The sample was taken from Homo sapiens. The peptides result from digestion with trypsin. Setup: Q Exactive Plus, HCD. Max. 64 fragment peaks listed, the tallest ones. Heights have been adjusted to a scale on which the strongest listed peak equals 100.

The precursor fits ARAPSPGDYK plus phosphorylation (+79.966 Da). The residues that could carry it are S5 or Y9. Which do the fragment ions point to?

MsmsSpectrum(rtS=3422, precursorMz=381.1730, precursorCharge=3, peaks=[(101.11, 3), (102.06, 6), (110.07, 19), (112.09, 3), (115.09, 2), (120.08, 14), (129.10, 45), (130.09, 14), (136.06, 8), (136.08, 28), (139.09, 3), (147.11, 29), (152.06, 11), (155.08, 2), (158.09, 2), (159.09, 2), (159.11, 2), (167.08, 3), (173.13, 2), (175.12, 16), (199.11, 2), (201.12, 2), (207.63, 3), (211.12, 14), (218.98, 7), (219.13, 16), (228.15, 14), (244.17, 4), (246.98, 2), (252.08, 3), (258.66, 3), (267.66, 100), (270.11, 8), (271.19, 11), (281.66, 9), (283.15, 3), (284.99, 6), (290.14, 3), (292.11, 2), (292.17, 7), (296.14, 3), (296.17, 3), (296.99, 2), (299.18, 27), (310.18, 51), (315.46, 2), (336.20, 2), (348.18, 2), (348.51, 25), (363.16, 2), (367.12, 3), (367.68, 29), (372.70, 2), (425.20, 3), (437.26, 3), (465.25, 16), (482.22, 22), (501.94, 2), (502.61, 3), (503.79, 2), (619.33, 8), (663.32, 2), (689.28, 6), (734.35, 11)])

The residue carrying it is S5: ARAPS(+79.97)PGDYK. It is S5, and not Y9, that fits y5 2+ at 290.14, y2 at 310.18 and y4 at 482.22.

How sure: 99%
Fragment matches: immonium K (101.11); immonium R-NH3 (112.09); y1-H2O (129.10); y1-NH3 (130.09); immonium Y (136.08); y1 (147.11); int PG (155.08); b2-NH3 (211.12); b2 (228.15); int PGD (270.11); a3 (271.19); b6-H3PO4 2+ (281.66); y5 2+ (290.14); y2-H2O (292.17); b3 (299.18); y2 (310.18); parent-H3PO4 3+ (348.51); b8-H3PO4 2+ (367.68); y3 (425.20); b5-H3PO4 (465.25); y4 (482.22); b7-H3PO4 (619.33); b8-H3PO4 (734.35)